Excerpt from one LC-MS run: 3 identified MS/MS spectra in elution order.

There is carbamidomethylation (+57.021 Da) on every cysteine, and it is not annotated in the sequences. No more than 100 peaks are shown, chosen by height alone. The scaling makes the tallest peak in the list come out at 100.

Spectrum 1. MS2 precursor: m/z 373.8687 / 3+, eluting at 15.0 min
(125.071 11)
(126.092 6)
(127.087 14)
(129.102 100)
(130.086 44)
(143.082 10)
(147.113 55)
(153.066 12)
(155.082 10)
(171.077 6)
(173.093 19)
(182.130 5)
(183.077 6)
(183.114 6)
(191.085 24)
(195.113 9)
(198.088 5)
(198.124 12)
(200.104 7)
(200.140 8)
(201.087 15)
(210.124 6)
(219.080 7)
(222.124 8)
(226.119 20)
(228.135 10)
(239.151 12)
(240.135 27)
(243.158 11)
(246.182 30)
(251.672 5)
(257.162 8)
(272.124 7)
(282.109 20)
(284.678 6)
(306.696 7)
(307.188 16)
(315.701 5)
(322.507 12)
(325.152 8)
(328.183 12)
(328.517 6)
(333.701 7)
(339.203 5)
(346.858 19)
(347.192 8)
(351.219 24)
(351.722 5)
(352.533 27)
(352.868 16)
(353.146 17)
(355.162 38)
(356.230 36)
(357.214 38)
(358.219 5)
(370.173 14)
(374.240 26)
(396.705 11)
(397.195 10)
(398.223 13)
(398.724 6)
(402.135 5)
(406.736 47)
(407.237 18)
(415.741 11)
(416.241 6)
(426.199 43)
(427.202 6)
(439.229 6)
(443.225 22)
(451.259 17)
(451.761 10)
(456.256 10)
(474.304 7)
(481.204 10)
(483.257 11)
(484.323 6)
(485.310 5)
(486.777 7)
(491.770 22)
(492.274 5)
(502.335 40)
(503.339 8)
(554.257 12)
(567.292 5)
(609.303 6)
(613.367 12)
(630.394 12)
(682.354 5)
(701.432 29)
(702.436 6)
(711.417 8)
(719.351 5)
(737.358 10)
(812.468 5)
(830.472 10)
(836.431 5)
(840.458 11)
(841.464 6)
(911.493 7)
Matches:
1. M[+15.9949]AAEAQKQVK, probability 90%
PTMs: oxidation on M1
Calculated mass: 1118.5754 Da
Fragment annotation:
* 129.102 = y1-H2O
* 130.086 = y1-NH3
* 147.113 = y1
* 155.082 = b2-CH4SO
* 191.085 = a2
* 219.080 = b2
* 226.119 = b3-CH4SO
* 243.158 = y4-NH3 2+
* 246.182 = y2
* 251.672 = y4 2+
* 272.124 = int. AAE
* 307.188 = y5-NH3 2+
* 315.701 = y5 2+
* 351.219 = y6 2+
* 351.722 = y6 2+ M+1
* 352.533 = p-CH4SO 3+
* 352.868 = p-CH4SO 3+ M+1
* 355.162 = b4-CH4SO
* 356.230 = y3-H2O
* 357.214 = y3-NH3
* 358.219 = y3-NH3 M+1
* 406.736 = y7-H2O 2+
* 407.237 = y7-H2O 2+ M+1
* 415.741 = y7 2+
* 416.241 = y7 2+ M+1
* 426.199 = b5-CH4SO
* 427.202 = b5-CH4SO M+1
* 451.259 = y8 2+
* 451.761 = y8 2+ M+1
* 456.256 = int. AQKQ
* 484.323 = y4-H2O
* 485.310 = y4-NH3
* 486.777 = y9 2+
* 502.335 = y4
* 503.339 = y4 M+1
* 554.257 = b6-CH4SO
* 613.367 = y5-NH3
* 630.394 = y5
* 682.354 = b7-CH4SO
* 701.432 = y6
* 702.436 = y6 M+1
* 812.468 = y7-H2O
* 830.472 = y7

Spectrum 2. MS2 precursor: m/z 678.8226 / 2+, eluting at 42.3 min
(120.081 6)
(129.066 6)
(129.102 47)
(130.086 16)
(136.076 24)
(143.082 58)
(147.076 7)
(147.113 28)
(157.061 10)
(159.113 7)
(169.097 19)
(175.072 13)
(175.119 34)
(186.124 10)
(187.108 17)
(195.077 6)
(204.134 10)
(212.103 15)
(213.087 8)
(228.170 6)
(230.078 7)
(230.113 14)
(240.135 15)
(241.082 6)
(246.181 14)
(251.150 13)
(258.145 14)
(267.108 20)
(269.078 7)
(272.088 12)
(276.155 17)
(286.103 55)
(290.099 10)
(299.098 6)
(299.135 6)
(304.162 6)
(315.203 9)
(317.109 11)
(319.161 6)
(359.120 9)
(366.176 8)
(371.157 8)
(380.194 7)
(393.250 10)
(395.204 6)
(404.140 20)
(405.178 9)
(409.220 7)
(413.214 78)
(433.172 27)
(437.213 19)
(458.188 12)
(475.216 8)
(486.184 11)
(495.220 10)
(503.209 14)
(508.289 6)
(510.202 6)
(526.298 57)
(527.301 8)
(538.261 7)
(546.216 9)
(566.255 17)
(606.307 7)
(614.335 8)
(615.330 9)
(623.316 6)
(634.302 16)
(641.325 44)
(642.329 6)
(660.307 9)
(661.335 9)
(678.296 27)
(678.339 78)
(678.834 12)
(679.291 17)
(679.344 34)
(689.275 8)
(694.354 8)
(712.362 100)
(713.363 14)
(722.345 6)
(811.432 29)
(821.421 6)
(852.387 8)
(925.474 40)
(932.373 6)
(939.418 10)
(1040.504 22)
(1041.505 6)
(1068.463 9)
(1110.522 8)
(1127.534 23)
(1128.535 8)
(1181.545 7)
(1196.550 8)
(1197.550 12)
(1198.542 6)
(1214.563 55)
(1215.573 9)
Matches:
1. [+43.0058]-VSSDNVADLHEK, probability 99%
PTMs: carbamylation on the N-terminus
Calculated mass: 1355.6317 Da
Fragment annotation:
* 129.102 = y1-H2O
* 130.086 = y1-NH3
* 143.082 = b1
* 147.076 = int. SS-CO
* 147.113 = y1
* 157.061 = int. SS-H2O
* 175.072 = int. SS
* 212.103 = b2-H2O
* 230.078 = int. DN
* 230.113 = b2
* 251.150 = int. LH
* 258.145 = y2-H2O
* 267.108 = int. HE
* 272.088 = int. SSD-H2O
* 276.155 = y2
* 290.099 = int. SSD
* 299.098 = int. SDN-H2O
* 299.135 = b3-H2O
* 317.109 = int. SDN
* 366.176 = int. DLH
* 380.194 = int. LHE
* 395.204 = y3-H2O
* 404.140 = int. SSDN
* 413.214 = y3
* 437.213 = int. ADLH
* 495.220 = int. DLHE
* 508.289 = y4-H2O
* 526.298 = y4
* 527.301 = y4 M+1
* 546.216 = b5
* 623.316 = y5-H2O
* 641.325 = y5
* 642.329 = y5 M+1
* 694.354 = y6-H2O
* 712.362 = y6
* 713.363 = y6 M+1
* 811.432 = y7
* 925.474 = y8
* 1040.504 = y9
* 1041.505 = y9 M+1
* 1127.534 = y10
* 1128.535 = y10 M+1
* 1196.550 = y11-H2O
* 1214.563 = y11
* 1215.573 = y11 M+1

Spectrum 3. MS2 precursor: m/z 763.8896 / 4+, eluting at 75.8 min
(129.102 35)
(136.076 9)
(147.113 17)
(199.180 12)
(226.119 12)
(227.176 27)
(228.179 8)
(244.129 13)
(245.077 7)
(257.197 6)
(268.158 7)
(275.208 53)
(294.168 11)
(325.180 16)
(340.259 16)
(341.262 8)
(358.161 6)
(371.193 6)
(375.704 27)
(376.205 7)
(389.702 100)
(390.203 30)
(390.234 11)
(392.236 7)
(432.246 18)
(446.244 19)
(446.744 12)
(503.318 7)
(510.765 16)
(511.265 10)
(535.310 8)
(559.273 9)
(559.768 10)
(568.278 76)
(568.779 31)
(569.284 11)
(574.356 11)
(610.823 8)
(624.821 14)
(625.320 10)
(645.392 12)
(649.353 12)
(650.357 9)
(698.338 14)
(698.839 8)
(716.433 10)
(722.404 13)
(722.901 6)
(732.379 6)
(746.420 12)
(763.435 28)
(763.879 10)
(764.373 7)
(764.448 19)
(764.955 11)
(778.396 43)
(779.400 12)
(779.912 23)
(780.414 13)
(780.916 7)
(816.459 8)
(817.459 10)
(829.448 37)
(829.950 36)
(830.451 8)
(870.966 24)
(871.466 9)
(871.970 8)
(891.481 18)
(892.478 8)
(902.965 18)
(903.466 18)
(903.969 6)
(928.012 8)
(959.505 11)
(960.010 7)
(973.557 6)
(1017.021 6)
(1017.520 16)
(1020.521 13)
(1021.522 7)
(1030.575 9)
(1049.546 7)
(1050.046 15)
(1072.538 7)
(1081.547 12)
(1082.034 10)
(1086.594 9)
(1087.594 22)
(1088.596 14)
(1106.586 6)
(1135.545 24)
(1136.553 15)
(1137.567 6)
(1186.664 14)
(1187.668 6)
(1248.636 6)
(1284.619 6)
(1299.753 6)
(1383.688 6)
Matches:
1. HRLQNEIEDLM[+15.9949]VDVERSNAAAAALDKK, probability 99%
PTMs: oxidation on M11
Calculated mass: 3051.5407 Da
Fragment annotation:
* 129.102 = y1-H2O
* 147.113 = y1
* 244.129 = int. DK
* 245.077 = int. ED
* 257.197 = y2-H2O
* 268.158 = b4 2+
* 275.208 = y2
* 294.168 = b2
* 325.180 = b5 2+
* 358.161 = int. IED
* 371.193 = int. AALD
* 389.702 = b6 2+
* 390.203 = b6 2+ M+1
* 390.234 = y3
* 446.244 = b7 2+
* 446.744 = b7 2+ M+1
* 503.318 = y4
* 510.765 = b8 2+
* 511.265 = b8 2+ M+1
* 535.310 = b4
* 559.273 = b9-H2O 2+
* 559.768 = b9-NH3 2+
* 568.278 = b9 2+
* 568.779 = b9 2+ M+1
* 569.284 = b9 2+ M+2
* 574.356 = y5
* 624.821 = b10 2+
* 625.320 = b10 2+ M+1
* 645.392 = y6
* 649.353 = b5
* 650.357 = b5 M+1
* 698.338 = b11 2+
* 698.839 = b11 2+ M+1
* 716.433 = y7
* 722.404 = y14 2+
* 722.901 = y14 2+ M+1
* 778.396 = b6
* 779.400 = b6 M+1
* 779.912 = y15 2+
* 780.414 = y15 2+ M+1
* 780.916 = y15 2+ M+2
* 829.448 = y16 2+
* 829.950 = y16 2+ M+1
* 830.451 = y16 2+ M+2
* 870.966 = y17-CH4SO 2+
* 871.466 = y17-CH4SO 2+ M+1
* 871.970 = y17-CH4SO 2+ M+2
* 891.481 = b7
* 892.478 = b7 M+1
* 902.965 = y17 2+
* 903.466 = y17 2+ M+1
* 903.969 = y17 2+ M+2
* 959.505 = y18 2+
* 960.010 = y18 2+ M+1
* 1017.021 = y19 2+
* 1020.521 = b8
* 1021.522 = b8 M+1
* 1049.546 = y20-CH4SO 2+
* 1050.046 = y20-CH4SO 2+ M+1
* 1072.538 = y20-H2O 2+
* 1081.547 = y20 2+
* 1135.545 = b9
* 1136.553 = b9 M+1
* 1248.636 = b10

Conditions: The material is from Homo sapiens. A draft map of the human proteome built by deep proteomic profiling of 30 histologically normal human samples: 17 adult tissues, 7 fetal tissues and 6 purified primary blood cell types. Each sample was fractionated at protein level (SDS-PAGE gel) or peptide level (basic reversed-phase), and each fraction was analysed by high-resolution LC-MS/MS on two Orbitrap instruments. Protease for the digest: trypsin. Precursors were fragmented using HCD.